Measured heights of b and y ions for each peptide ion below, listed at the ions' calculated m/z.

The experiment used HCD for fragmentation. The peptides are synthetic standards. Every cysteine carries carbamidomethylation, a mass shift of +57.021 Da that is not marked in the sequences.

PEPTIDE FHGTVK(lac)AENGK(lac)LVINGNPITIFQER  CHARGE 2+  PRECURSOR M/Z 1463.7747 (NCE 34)
285.135	100 (b2)
1003.557	91 (y8)
579.289	67 (y4)
1288.664	60 (y11)
1401.749	48 (y12)
742.388	47 (b6)
793.420	40 (y6)
813.425	38 (b7)
175.119	36 (y1)
342.156	35 (b3)
1174.621	32 (y10)
1174.634	32 (b21^2+)
542.272	32 (b5)
692.373	29 (y5)
942.468	26 (b8)
1313.648	26 (b11)
1500.817	24 (y13)
443.204	22 (b4)
432.220	21 (y3)
1426.733	19 (b12)
1613.901	17 (y14)
304.162	14 (y2)
1056.511	13 (b9)
1117.600	10 (y9)
1113.532	10 (b10)

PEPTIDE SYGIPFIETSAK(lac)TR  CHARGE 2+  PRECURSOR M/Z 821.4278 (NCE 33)
1221.647	100 (y10)
308.124	45 (b3)
251.103	19 (b2)
977.526	19 (y8)
864.442	18 (y7)
735.400	12 (y6)
1124.595	9 (y9)
611.327	6 (y10^2+)
634.352	5 (y5)
175.119	5 (y1)
1391.753	3 (y12)
476.283	3 (y3)
421.208	2 (b4)
276.167	2 (y2)
547.320	2 (y4)
778.413	2 (b7)
1334.731	1 (y11)

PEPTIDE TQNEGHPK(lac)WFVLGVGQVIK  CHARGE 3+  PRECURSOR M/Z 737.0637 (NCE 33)
700.435	100 (y7)
813.519	66 (y8)
230.114	44 (b2)
147.113	33 (y1)
990.539	28 (y17^2+)
544.345	25 (y5)
667.279	20 (b6)
912.588	18 (y9)
1297.596	18 (b10)
964.448	18 (b8)
260.197	17 (y2)
1150.528	17 (b9)
643.414	17 (y6)
771.956	15 (y13^2+)
1059.656	15 (y10)
244.166	15 (y4^2+)
1542.904	14 (y13)
1396.664	10 (b11)
359.265	9 (y3)
487.324	7 (y4)
407.263	7 (y8^2+)
575.767	6 (b9^2+)
649.302	6 (b10^2+)
868.996	6 (y15^2+)

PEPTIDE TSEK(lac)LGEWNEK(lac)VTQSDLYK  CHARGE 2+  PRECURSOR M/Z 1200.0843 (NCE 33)
854.425	100 (y7)
625.319	50 (y5)
518.246	43 (b4)
953.494	34 (y8)
1396.695	31 (y11)
1768.839	27 (y14)
147.113	26 (y1)
310.176	26 (y2)
1582.775	25 (y12)
1153.610	22 (y9)
538.287	21 (y4)
753.378	20 (y6)
1282.652	16 (y10)
631.330	14 (b5)
423.260	13 (y3)
1881.923	11 (y15)
189.087	11 (b2)
318.130	10 (b3)
1711.817	10 (y13)

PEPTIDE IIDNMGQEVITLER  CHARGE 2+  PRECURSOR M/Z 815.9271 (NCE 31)
645.330	100 (y11^2+)
175.119	61 (y1)
1044.568	33 (y9)
518.293	25 (y4)
227.175	23 (b2)
1404.679	18 (y12)
859.488	14 (y7)
631.377	13 (y5)
730.446	13 (y6)
417.246	11 (y3)
456.245	8 (b4)
987.547	8 (y8)
588.308	7 (y10^2+)
1175.609	7 (y10)
342.202	6 (b3)
304.162	6 (y2)
587.286	6 (b5)
1289.652	4 (y11)
1000.477	3 (b9)
901.408	3 (b8)
1113.561	1 (b10)

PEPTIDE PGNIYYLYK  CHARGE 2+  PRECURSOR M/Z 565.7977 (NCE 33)
1033.535	100 (y8)
269.124	97 (b3)
310.176	96 (y2)
147.113	95 (y1)
749.387	67 (y5)
155.081	56 (b2)
586.324	40 (y4)
423.260	39 (y3)
862.471	36 (y6)
382.208	32 (b4)
708.335	31 (b6)
976.514	31 (y7)
545.272	27 (b5)
984.483	19 (b8)
517.271	15 (y8^2+)
821.419	8 (b7)
375.197	7 (y5^2+)

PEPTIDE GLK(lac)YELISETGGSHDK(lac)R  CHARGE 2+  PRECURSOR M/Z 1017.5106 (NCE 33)
1145.518	100 (y10)
371.229	50 (b3)
1258.602	50 (y11)
375.235	47 (y2)
1371.686	34 (y12)
929.444	30 (y8)
1500.729	24 (y13)
1663.792	24 (y14)
828.396	20 (y7)
1058.486	19 (y9)
776.419	12 (b6)
663.335	12 (b5)
175.119	10 (y1)
534.292	6 (b4)
771.374	6 (y6)
490.262	5 (y3)
930.455	5 (b16^2+)
627.321	5 (y4)
171.113	5 (b2)
832.400	3 (y14^2+)
714.353	3 (y5)
889.503	3 (b7)
1659.786	3 (b15)
932.458	2 (y15^2+)
573.263	2 (y10^2+)
750.868	1 (y13^2+)
1859.902	1 (b16)
465.225	1 (y8^2+)

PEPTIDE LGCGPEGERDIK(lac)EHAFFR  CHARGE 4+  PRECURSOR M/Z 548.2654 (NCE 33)
930.455	100 (y15^2+)
620.639	92 (y15^3+)
601.632	60 (y14^3+)
901.945	50 (y14^2+)
788.897	47 (y12^2+)
175.119	36 (y1)
540.293	34 (y4)
322.187	34 (y2)
677.352	32 (y5)
692.990	31 (y17^3+)
806.394	25 (y6)
853.418	24 (y13^2+)
171.113	21 (b2)
339.180	19 (y5^2+)
469.256	17 (y3)
526.267	13 (y12^3+)
560.301	10 (y8^2+)
1006.510	9 (y7)
695.865	7 (y10^2+)
503.759	7 (y7^2+)
569.281	6 (y13^3+)
388.165	6 (b4)
536.230	5 (b10^2+)
1119.595	4 (y8)
1071.452	4 (b10)
760.386	3 (y11^2+)
403.701	3 (y6^2+)
464.246	2 (y10^3+)
1234.621	1 (y9)
617.814	1 (y9^2+)
825.881	1 (b14^2+)